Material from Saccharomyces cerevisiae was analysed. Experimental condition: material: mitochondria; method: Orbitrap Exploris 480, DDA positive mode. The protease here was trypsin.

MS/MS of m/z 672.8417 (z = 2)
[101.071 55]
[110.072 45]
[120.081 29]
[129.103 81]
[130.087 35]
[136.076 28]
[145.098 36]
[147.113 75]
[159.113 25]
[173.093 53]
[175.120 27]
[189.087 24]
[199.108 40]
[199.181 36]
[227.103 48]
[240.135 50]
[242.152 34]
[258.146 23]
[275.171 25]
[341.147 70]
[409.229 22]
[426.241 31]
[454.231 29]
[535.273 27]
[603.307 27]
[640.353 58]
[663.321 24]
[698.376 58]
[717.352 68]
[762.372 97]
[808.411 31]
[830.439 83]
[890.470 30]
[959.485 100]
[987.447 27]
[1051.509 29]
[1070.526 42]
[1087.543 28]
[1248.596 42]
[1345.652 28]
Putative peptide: GSLQELNDNNLK, very high, 99%
Elemental formula: C55H93N17O22 | Precursor error: +0.5 ppm | From protein: Exocyst complex component SEC8 (SEC8, P32855) | Location: 140-151 | Species: Saccharomyces cerevisiae
What each peak is:
  147.113 y1
  603.307 y5
  717.352 y6
  830.439 y7
  959.485 y8
  1087.543 y9
  258.146 b3
  129.103 y1-H2O
  130.087 y1-NH3
  1070.526 y9-NH3
  535.273 y9-H2O++
  240.135 b3-H2O
  101.071 imm Q